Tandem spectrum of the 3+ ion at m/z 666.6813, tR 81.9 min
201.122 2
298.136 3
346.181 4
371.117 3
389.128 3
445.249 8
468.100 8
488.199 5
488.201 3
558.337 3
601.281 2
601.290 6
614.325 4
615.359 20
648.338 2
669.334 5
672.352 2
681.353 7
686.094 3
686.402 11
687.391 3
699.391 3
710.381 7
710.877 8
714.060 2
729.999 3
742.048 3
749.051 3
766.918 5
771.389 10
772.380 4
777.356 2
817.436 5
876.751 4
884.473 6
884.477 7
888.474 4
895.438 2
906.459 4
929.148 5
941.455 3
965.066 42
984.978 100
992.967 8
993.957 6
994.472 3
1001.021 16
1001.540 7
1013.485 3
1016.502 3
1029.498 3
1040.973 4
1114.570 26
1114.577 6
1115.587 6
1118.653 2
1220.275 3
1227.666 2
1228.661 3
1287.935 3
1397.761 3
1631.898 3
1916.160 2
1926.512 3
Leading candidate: DGSEVIGLLPEAMAGLVGNR (confident)
Molecular formula: C85H144N24O29S; Precursor mass error: -1.6 ppm; Matched intensity: 27%; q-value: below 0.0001; Organism: Cuniculiplasma divulgatum; Neutral mass: 1997.022 Da
Peak assignments: 346.181 is y3, 371.117 is b4-H2O, 389.128 is b4, 445.249 is y4, 488.199 is b5, 558.337 is y5, 601.281 is b6, 614.325 is y12^2, 615.359 is y6, 686.402 is y7, 771.389 is b8, 817.436 is y8, 884.473 is b9, 888.474 is y9, 1114.570 is y11, 1227.666 is y12, 1228.661 is y12 M+1, 1397.761 is y14

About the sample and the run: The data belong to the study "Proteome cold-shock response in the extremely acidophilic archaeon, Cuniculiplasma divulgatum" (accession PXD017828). The biological material was derived from Cuniculiplasma divulgatum. Recorded for this sample: strain: S5 (JCM 30642T); material: cells; medium: modified DSMZ medium 88. Proteolysis was carried out with trypsin.